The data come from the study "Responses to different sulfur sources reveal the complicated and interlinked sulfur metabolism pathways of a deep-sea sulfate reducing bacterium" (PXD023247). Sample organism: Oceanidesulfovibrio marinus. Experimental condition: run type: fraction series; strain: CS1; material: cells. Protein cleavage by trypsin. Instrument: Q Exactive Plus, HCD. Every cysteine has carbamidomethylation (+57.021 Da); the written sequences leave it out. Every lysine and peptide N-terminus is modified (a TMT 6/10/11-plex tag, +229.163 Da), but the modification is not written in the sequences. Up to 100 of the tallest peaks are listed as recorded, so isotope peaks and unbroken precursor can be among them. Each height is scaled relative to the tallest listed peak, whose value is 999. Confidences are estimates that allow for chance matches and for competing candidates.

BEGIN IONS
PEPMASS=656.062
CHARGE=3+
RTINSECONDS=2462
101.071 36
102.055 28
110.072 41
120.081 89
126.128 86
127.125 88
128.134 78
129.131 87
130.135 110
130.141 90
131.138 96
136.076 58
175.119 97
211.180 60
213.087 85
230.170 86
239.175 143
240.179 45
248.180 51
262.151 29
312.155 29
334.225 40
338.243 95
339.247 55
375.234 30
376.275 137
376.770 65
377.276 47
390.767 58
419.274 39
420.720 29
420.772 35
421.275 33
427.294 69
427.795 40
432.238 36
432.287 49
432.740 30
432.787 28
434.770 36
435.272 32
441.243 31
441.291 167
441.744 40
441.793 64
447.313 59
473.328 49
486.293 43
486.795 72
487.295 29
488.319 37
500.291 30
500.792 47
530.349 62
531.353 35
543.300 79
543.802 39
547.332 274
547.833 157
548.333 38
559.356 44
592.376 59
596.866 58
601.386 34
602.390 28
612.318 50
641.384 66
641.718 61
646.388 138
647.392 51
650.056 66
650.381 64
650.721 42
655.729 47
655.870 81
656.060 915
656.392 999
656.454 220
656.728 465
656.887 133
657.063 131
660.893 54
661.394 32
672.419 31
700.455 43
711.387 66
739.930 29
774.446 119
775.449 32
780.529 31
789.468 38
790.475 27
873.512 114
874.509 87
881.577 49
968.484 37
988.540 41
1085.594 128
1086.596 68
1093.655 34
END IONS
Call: RPLAITPDVQSALLSR, 0.99
Mods: only the fixed ones | Elemental formula: C84[13C]4H153N24[15N]O25 | Bond coverage: 12 of 15 | Measured neutral mass: 1965.164 Da | Order taken from the database: R1-A4
Peak assignments:
101.07 → immonium Q
126.13 → tag reporter
127.13 → tag reporter
128.13 → tag reporter
129.13 → tag reporter
130.14 → tag reporter
130.14 → tag reporter
131.14 → tag reporter
175.12 → y1
213.09 → internal PD
230.17 → intact tag
262.15 → y2
312.16 → internal PDV
334.23 → b4^2
375.23 → y3
390.77 → b5^2
432.29 → b6-H2O^2
432.79 → b6-H2O^2 isotope
441.29 → b6^2
441.79 → b6^2 isotope
488.32 → y4
543.30 → y10^2
543.80 → y10^2 isotope
547.33 → b8^2
547.83 → b8^2 isotope
548.33 → b8^2 2nd isotope
559.36 → y5
596.87 → b9^2
646.39 → y6
647.39 → y6 isotope
650.06 → precursor-H2O^3
650.38 → precursor-NH3^3
650.72 → precursor-NH3^3 isotope
656.06 → precursor^3
656.39 → precursor^3 isotope
656.73 → precursor^3 2nd isotope
657.06 → precursor^3 3rd isotope
660.89 → b10^2
661.39 → b10^2 isotope
739.93 → b12^2
774.45 → y7
775.45 → y7 isotope
780.53 → b5
873.51 → y8
874.51 → y8 isotope
881.58 → b6
988.54 → y9
1085.59 → y10
1086.60 → y10 isotope
1093.66 → b8